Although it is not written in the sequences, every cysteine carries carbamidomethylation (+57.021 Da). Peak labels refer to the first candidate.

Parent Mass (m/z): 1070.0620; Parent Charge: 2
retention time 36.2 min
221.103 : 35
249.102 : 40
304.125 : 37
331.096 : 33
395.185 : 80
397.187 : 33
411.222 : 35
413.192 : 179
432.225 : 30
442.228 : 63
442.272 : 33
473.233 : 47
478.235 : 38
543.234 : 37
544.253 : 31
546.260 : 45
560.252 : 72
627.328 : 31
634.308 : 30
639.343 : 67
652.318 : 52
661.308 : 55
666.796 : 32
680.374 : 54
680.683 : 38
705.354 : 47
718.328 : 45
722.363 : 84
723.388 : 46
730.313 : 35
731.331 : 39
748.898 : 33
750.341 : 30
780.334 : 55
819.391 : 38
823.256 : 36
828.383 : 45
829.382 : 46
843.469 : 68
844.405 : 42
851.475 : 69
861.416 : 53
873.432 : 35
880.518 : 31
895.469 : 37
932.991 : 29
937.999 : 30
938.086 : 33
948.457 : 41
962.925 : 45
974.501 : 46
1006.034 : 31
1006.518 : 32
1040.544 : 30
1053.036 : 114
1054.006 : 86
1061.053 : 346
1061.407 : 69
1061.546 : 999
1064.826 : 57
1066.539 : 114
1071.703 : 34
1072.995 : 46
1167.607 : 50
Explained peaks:
p-17^2	1061.55
p-18^2	1061.05
b(3)	413.19
y(9)	1066.54
y(6)	722.36
b(3)-18	395.19
b(4)	560.25
TDKP internal	442.23
b(5)	661.31
b(7)	861.42
y(6)-17	705.35
b(8)	974.50
b(7)-17	844.41
y(8)-17	948.46
b(2)-17	249.10
b(4)-17	543.23
b(6)-18	730.31
b(13)-18^2	748.90
y(17)^2	1006.03
Candidate: QHFFTSILVTDKPFETTK
Assignment confidence: probable, 90%
Mods: none | Chemical formula: C100H151N23O29 | Monoisotopic mass: 2138.1048 Da | Precursor mass error: +2.2 ppm | Cleavages seen: 8 of 17 | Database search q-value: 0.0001 | Precursor neutral mass: 2138.109 Da | Residues whose order the peaks leave open: H2-F3, S6-I7, T10-K12, P13-K18

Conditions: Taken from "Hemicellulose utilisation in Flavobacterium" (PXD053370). The biological material was derived from Flavobacterium sp. F52. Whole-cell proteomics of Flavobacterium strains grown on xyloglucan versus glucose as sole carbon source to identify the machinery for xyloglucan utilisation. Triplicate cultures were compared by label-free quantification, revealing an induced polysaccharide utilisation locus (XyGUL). Experimental condition: strain: DSM2064 (UW101); material: whole cells; medium: minimal A medium with glucose. The peptides come from proteins digested with trypsin. For these measurements the instrument was Orbitrap Fusion.